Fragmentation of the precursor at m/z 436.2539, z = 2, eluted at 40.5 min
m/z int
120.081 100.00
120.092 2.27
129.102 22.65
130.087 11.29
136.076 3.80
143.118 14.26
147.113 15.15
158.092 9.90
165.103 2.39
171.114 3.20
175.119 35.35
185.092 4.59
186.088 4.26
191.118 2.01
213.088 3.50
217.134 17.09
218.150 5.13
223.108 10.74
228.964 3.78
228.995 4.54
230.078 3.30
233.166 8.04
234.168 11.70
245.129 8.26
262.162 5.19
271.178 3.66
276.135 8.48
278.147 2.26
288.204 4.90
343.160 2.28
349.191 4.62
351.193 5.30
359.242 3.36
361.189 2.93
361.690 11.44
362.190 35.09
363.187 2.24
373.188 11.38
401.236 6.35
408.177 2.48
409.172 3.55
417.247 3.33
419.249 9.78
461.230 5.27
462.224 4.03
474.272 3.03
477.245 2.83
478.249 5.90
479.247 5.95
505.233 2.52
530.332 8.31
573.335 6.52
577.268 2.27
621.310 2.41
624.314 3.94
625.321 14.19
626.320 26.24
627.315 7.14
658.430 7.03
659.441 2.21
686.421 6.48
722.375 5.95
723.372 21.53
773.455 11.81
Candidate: NALVDALR
Match probability: 90%
Other possibilities: none in contention
Modifications: none
Formula: C37H66N12O12
Monoisotopic mass: 870.4923 Da
Intensity explained: 13%
Bond coverage: 6 of 7
Measured neutral mass: 870.493 Da
Order not fixed by the main ion series: N1-A2
Marked peaks: 175.12 y1, 158.09 a2, 573.34 y5, 686.42 y6, 288.20 y2, 186.09 b2, 271.18 a3, 359.24 y3, 474.27 y4

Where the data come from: The sample: organism: Metallosphaera javensis; material: whole cells; treatment: none (host monoculture). Digestion protease: trypsin. The instrument was Orbitrap Exploris 480, and the fragmentation method was HCD.